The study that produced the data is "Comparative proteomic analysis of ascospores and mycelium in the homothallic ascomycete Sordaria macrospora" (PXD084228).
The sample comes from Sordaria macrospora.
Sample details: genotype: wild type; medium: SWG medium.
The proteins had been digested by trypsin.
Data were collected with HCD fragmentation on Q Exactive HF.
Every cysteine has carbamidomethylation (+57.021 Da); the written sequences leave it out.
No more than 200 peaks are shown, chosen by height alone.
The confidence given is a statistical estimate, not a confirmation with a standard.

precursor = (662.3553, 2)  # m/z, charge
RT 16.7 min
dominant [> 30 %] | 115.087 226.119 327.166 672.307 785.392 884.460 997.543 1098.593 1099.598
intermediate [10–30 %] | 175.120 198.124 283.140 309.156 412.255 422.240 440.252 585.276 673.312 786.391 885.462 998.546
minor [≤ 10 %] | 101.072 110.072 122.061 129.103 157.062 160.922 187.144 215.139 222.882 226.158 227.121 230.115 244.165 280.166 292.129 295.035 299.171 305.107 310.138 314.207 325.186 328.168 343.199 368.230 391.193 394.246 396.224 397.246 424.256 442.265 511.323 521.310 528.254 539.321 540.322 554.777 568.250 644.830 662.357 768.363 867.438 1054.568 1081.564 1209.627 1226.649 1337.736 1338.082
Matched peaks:
  175.120 y1 +R
  391.193 y3 +SE
  528.254 y4 +H
  585.276 y5 +G
  672.307 y6 +S
  785.392 y7 +I
  884.460 y8 +V
  997.543 y9 +L
  1098.593 y10 +T
  1226.649 y11 +Q
  226.119 b2 +PQ
  327.166 b3 +T
  440.252 b4 +L
  539.321 b5 +V
  568.250 y5-NH3
  768.363 y7-NH3
  867.438 y8-NH3
  1081.564 y10-NH3
  1209.627 y11-NH3
  309.156 b3-H2O
  310.138 b3-NH3
  422.240 b4-H2O
  521.310 b5-H2O
  198.124 a2
  299.171 a3
  412.255 a4
  511.323 a5
  662.357 precursor++
  187.144 internal TL-CO
  215.139 internal TL
  230.115 internal QT
  314.207 internal TLV
  325.186 internal QTL-H2O
  343.199 internal QTL
  442.265 internal QTLV
  101.072 immonium Q
  110.072 immonium H
  227.121 b2 iso1
  328.168 b3 iso1
  540.322 b5 iso1
  673.312 y6 iso1
  786.391 y7 iso1
  885.462 y8 iso1
  998.546 y9 iso1
  1099.598 y10 iso1
Match: PQTLVISGHSER
Conf.: 99%
Calculated monoisotopic mass: 1322.6943 Da
Precursor error: +1.3 ppm
Intensity explained: 88%
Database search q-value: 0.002
Species: Sordaria macrospora
Neutral mass: 1322.696 Da
Specificity: one end was not made by the enzyme
Order not shown by the fragments: S10-E11